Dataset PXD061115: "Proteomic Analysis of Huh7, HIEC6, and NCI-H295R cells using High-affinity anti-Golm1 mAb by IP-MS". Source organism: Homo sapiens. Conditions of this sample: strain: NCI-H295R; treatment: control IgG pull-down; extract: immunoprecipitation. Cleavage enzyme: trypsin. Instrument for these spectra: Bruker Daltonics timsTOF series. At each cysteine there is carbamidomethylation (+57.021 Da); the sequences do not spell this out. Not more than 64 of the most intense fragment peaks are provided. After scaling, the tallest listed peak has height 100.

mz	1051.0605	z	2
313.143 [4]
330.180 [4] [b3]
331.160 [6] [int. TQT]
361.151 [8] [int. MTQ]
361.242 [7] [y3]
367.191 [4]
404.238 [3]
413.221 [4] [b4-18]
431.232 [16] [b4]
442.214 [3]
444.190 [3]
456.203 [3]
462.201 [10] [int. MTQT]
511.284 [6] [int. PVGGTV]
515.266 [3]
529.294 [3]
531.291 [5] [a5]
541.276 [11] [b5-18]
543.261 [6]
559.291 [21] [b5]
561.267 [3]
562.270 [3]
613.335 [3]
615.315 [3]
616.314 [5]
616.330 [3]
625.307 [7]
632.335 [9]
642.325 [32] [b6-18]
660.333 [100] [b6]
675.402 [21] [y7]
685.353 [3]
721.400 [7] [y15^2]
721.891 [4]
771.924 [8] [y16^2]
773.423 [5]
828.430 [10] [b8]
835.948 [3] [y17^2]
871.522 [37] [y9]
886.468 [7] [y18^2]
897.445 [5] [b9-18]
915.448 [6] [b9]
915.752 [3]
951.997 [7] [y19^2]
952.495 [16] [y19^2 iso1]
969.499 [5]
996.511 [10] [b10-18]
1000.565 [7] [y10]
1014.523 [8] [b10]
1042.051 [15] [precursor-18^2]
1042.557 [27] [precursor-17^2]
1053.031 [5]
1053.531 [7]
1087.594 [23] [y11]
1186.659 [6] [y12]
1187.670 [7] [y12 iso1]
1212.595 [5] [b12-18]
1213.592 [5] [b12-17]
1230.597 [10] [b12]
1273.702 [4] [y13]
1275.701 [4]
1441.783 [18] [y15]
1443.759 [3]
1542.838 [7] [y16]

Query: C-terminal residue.
K, lysine.

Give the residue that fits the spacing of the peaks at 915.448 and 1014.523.
They sit 99.075 apart, and that matches valine (V) (residue mass 99.068).

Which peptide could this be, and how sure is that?
VVMTQTPASVSEPVGGTVTIK (0.99)

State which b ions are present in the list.
b3, b4, b5, b6, b8, b9, b10 and b12.

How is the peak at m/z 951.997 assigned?
m/z 951.997 is y19^2: the last 19 residues (MTQTPASVSEPVGGTVTIK), charge 2+.